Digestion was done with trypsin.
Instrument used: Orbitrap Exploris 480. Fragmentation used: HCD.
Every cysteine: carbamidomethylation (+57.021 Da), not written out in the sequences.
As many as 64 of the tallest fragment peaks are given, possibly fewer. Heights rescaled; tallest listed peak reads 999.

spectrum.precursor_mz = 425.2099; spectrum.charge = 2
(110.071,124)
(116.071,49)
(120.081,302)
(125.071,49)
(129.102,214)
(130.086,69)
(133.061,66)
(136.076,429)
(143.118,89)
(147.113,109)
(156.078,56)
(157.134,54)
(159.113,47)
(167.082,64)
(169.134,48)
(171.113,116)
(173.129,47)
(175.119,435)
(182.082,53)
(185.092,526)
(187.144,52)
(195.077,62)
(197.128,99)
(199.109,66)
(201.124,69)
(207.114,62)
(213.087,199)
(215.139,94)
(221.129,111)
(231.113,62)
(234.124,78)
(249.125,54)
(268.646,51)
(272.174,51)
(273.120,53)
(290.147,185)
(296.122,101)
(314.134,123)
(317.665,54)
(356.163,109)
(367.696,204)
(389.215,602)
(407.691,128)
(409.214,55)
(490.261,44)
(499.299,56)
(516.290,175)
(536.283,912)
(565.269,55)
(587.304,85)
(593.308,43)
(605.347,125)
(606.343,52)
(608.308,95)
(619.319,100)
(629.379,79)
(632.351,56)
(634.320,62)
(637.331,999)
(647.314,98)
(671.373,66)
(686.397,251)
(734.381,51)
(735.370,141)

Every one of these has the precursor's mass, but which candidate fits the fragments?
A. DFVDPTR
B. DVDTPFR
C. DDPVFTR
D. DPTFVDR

The answer is D. b and y ions matched in the spectrum: 4 for A, 3 for B, 3 for C and 10 for D.

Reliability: firm, 99%
Peak annotations: 175.12 [y1], 290.15 [y2], 389.22 [y3], 536.28 [y4], 268.65 [y4^2+], 637.33 [y5], 734.38 [y6], 367.70 [y6^2+], 213.09 [b2], 314.13 [b3], 273.12 [y2-NH3], 619.32 [y5-H2O], 195.08 [b2-H2O], 296.12 [b3-H2O], 185.09 [a2], 171.11 [internal PT-CO], 199.11 [internal PT], 221.13 [internal TF-CO], 231.11 [internal TF-H2O], 249.13 [internal TF], 120.08 [F immonium]